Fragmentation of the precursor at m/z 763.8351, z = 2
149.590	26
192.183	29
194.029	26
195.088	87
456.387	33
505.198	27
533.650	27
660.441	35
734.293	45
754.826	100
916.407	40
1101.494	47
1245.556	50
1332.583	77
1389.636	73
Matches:
1) HGSGSGQSSSYGPYR (prob. 90%)
Elemental formula: C63H91N21O24
Monoisotopic mass: 1525.6546 Da
Precursor error: +0.7 ppm
Explained intensity: 55%
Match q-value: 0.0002
Protein match: Hornerin (HRNR, Q86YZ3)
Protein's organism: Homo sapiens
Precursor neutral mass: 1525.656 Da
Fragment assignments:
195.088,b2
754.826,p-H2O++
916.407,y8
1101.494,y10
1245.556,y12
1332.583,y13

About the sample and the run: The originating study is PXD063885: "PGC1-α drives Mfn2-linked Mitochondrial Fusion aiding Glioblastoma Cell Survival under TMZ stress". Sample: Homo sapiens. The proteins were cleaved with trypsin. Peptides were fragmented with HCD and the spectra were recorded on Orbitrap Exploris 240.